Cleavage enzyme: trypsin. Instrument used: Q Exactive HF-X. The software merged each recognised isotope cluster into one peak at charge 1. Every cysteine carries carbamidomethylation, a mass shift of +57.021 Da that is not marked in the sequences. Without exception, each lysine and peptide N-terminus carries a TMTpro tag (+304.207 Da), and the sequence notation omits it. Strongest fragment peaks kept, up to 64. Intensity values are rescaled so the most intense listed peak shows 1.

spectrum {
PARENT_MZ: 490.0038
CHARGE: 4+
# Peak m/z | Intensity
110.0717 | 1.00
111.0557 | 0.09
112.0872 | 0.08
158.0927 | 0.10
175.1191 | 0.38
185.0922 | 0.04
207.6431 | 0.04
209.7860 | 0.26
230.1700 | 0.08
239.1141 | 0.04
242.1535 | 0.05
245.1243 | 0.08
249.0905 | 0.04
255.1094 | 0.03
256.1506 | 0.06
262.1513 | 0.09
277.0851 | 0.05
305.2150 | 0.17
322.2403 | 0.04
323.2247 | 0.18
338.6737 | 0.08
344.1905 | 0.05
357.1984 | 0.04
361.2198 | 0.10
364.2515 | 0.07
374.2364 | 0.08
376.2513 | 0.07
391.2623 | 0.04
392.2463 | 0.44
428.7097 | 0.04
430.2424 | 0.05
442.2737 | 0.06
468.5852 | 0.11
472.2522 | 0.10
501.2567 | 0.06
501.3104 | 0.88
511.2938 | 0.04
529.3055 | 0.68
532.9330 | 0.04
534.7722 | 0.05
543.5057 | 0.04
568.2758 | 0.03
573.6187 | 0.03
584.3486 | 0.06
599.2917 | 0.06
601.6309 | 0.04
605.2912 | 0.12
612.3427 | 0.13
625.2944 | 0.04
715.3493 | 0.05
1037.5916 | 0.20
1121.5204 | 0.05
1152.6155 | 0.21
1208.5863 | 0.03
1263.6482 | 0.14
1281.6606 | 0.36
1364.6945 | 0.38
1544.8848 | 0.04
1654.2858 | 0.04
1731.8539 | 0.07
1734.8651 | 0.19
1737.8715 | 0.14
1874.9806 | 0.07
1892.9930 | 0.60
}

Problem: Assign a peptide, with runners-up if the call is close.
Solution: SHM(+15.99)EDKDEVSR, 0.99

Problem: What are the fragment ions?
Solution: H immonium at 110.0717; R-NH3 immonium at 112.0872; y1-NH3 at 158.0927; y1 at 175.1191; y2-NH3 at 245.1243; int M(+15.99)E-CO at 249.0905; b2-H2O^2 at 256.1506; y2 at 262.1513; int M(+15.99)E at 277.0851; whole tag at 305.2150; b3^2 at 338.6737; y3-NH3 at 344.1905; y3 at 361.2198; a1 at 364.2515; b1 at 392.2463; y4-H2O at 472.2522; a2 at 501.3104; b2-H2O at 511.2938; b2 at 529.3055; b8^3 at 532.9330; y5 at 605.2912; b3-CH4SO at 612.3427; y6 at 1037.5916; y7 at 1152.6155; y8-H2O at 1263.6482; y8 at 1281.6606; y9-CH4SO at 1364.6945

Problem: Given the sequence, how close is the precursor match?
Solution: theoretical_mz=490.0040; error=-0.4 ppm.

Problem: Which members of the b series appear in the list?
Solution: b1, b2, b3 and b8.

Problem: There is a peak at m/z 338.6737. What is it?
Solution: The peak at m/z 338.6737 belongs to b3^2, i.e. the first 3 residues (SHM), charge 2+.